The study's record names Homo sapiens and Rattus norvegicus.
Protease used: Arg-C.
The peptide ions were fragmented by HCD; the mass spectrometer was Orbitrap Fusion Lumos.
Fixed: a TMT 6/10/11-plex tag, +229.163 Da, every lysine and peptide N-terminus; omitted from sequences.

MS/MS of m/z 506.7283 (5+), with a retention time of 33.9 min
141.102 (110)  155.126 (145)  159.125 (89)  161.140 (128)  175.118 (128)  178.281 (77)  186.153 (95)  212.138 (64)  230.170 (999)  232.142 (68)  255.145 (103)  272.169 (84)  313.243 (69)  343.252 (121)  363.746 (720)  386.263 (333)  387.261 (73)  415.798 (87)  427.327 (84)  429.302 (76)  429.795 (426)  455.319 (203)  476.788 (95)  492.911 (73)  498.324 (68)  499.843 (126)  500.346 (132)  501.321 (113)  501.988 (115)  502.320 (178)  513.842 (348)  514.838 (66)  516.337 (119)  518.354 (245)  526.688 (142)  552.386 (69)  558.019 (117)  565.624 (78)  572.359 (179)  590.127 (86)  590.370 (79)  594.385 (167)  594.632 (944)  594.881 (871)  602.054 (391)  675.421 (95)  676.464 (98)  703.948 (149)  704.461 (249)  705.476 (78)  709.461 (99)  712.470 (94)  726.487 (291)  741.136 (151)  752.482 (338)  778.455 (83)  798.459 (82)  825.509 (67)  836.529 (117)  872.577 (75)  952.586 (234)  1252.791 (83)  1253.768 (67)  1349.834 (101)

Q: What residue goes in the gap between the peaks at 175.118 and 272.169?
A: The observed gap, 97.051, agrees with the residue mass of proline (P), 97.053.

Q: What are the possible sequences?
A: {"LSAKPAPPKPEPKPR": "98%"}

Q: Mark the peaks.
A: y1 = 175.12 | y2 = 272.17 | y4 = 726.49 | y4²⁺ = 363.75 | y6 = 952.59 | y6²⁺ = 476.79 | y8²⁺ = 703.95 | y9²⁺ = 752.48 | y9³⁺ = 501.99 | y11²⁺ = 836.53 | y11³⁺ = 558.02 | b1 = 343.25 | b3 = 501.32 | b4²⁺ = 429.80 | b6²⁺ = 513.84 | b9³⁺ = 526.69 | b11³⁺ = 602.05 | y2-NH3 = 255.15 | y4-NH3 = 709.46 | int SAK-H2O = 498.32 | int SAK = 516.34 | intact tag = 230.17 | y9³⁺ 13C = 502.32